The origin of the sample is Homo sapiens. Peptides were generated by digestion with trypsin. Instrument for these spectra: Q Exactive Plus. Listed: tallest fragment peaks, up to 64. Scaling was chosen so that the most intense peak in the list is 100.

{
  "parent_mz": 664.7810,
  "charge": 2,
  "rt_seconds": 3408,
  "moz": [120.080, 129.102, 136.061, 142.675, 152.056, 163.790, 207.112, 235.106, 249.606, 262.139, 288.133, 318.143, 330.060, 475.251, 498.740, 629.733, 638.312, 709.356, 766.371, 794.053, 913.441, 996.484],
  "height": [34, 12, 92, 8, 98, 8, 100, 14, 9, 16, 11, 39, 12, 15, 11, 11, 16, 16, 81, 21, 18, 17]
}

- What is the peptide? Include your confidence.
  SFT[Phospho]FGAYGGVDK (prob. 98%)

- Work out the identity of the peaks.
  120.080 imm F, 129.102 y1-H2O+, 207.112 a2+, 235.106 b2+, 262.139 y2+, 318.143 b3-H3PO4+, 475.251 y5+, 498.740 y10-H3PO4++, 638.312 y6+, 709.356 y7+, 766.371 y8+, 913.441 y9+, 996.484 y10-H3PO4+